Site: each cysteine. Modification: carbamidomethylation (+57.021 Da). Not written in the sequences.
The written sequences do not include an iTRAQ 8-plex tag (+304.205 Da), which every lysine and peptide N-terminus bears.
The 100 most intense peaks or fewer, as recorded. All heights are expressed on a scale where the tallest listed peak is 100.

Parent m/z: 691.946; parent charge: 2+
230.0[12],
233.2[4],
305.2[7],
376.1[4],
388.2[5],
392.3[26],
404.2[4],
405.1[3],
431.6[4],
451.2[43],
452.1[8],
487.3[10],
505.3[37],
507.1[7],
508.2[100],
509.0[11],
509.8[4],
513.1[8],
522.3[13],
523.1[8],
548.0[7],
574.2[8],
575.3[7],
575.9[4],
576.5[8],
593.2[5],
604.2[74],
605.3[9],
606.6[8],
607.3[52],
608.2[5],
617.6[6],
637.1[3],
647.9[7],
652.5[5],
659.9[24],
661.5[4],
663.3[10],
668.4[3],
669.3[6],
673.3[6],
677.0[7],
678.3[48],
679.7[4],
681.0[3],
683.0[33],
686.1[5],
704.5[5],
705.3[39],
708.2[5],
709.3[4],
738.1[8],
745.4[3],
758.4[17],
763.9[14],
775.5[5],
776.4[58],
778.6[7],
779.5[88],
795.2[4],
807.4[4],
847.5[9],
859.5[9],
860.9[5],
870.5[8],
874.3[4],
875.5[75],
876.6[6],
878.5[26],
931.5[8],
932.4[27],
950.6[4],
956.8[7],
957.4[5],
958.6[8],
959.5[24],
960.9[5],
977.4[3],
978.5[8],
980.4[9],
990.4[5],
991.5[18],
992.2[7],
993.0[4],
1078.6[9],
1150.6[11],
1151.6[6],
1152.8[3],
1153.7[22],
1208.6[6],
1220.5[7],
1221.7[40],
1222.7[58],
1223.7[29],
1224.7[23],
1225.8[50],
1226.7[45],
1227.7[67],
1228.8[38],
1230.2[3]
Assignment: SLVTAVGK, 99%
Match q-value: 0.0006
Protein's organism: Saccharomyces cerevisiae
Peak identities: 508.2 y2+, 779.5 y5+, 875.5 b6+, 604.2 b3+, 776.4 b5+, 607.3 y3+, 678.3 y4+, 451.2 y1+, 705.3 b4+, 505.3 b2+, 683.0 prec-H2O++, 932.4 b7+, 392.3 b1+, 878.5 y6+, 991.5 y7+, 758.4 b5-H2O+, 487.3 b2-H2O+, 605.3 b3+ isotope, 847.5 a6+, 452.1 y1+ isotope, 876.6 b6+ isotope, 608.2 y3+ isotope, 661.5 y4-NH3+

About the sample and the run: The sample was obtained from Saccharomyces cerevisiae. Peptides were produced with trypsin as the protease. How were the ions fragmented? By CID. MS2 resolution: low (0.5 m/z tolerance).